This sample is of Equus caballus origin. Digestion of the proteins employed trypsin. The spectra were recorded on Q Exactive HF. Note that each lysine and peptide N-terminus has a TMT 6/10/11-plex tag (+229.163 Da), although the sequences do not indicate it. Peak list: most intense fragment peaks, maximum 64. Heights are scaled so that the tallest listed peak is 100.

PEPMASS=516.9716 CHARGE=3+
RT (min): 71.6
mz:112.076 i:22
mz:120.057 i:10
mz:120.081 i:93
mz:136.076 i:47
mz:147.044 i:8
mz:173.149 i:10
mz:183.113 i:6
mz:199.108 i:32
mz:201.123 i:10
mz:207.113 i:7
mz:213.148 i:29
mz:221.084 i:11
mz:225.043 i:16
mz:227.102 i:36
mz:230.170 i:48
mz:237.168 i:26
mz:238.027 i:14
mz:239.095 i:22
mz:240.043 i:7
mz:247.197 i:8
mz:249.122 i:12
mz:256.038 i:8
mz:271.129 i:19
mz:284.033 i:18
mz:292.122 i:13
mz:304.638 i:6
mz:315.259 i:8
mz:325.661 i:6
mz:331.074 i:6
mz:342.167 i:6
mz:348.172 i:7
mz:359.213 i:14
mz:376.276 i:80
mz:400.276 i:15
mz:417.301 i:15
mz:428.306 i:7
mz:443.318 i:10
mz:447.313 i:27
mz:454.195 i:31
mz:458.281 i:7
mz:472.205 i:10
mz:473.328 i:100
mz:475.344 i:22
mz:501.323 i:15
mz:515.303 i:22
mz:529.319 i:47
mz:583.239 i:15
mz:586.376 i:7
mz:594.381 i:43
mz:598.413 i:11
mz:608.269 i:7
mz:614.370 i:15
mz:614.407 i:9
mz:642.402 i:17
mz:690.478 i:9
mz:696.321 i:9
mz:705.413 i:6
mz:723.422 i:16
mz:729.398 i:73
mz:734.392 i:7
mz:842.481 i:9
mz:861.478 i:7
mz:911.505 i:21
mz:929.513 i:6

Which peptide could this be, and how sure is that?
EVGVDISFPK - 99%

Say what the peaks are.
m/z 473.328: y2
m/z 120.081: Imm-F
m/z 376.276: y1
m/z 729.398: b5
m/z 230.170: cleaved tag
m/z 237.168: y2^2
m/z 515.303: b3
m/z 911.505: b7-H2O
m/z 614.370: b4
m/z 359.213: b1
m/z 842.481: b6
m/z 458.281: b2
m/z 586.376: a4
m/z 929.513: b7

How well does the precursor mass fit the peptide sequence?
The computed m/z is 516.9728; the error is therefore -2.3 ppm.

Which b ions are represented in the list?
b1, b2, b3, b4, b5, b6 and b7.